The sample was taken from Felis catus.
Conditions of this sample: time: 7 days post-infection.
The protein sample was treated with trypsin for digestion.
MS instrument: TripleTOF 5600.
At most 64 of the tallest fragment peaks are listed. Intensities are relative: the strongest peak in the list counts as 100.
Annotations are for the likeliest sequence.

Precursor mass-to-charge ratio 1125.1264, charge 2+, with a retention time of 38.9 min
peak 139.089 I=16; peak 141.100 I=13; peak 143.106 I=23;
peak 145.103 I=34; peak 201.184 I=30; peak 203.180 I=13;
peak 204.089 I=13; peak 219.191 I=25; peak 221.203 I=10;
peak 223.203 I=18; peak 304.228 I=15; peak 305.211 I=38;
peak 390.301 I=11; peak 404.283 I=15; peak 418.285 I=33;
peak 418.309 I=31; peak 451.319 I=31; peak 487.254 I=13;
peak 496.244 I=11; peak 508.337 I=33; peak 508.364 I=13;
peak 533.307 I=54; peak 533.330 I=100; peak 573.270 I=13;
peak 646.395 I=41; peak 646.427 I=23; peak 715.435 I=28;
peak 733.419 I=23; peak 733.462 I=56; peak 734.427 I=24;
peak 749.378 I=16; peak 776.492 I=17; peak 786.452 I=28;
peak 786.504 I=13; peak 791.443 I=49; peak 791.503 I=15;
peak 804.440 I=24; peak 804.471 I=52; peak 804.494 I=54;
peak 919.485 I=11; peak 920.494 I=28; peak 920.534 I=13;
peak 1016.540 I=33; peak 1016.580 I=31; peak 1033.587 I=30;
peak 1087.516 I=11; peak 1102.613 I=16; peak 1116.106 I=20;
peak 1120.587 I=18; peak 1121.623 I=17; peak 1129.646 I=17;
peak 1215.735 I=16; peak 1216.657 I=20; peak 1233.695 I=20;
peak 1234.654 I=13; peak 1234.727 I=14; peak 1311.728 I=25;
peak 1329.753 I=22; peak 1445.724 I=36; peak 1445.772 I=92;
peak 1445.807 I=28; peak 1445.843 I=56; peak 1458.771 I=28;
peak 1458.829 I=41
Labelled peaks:
| m/z | ion |
|---|---|
| 305.21 | cleaved tag |
| 390.30 | a1+ |
| 451.32 | y1+ |
| 508.34 | y2+ |
| 533.33 | b2+ |
| 646.40 | b3+ |
| 715.44 | b4-H2O+ |
| 734.43 | y4+ |
| 786.45 | b5-H2O+ |
| 791.44 | y5+ |
| 804.47 | b5+ |
| 920.49 | y6+ |
| 1016.54 | b7+ |
| 1033.59 | y7+ |
| 1102.61 | y8-H2O+ |
| 1116.11 | prec-H2O++ |
| 1120.59 | y8+ |
| 1129.65 | b8+ |
| 1216.66 | b9+ |
| 1233.70 | y9+ |
| 1311.73 | b10-H2O+ |
| 1329.75 | b10+ |
| 1445.77 | y11+ |
| 1458.77 | b11+ |
Proposed sequence: [+304.2054]-IDISAPDLSLEGPEGK[+304.2054]
Est. probability: 0.99
PTMs: an iTRAQ 8-plex tag on the N-terminus and an iTRAQ 8-plex tag on K16
Molecular formula: C85[13C]14H165N23[15N]2O33
Calculated monoisotopic mass: 2248.2412 Da
Mass error: -1.3 ppm
Share of listed intensity explained: 47%
Bond coverage: 11 of 15
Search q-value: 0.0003
Protein's organism: Felis catus
Neutral mass: 2248.238 Da
Stretches of unproven order: I1-D2, S4-A5, P6-D7, P13-E14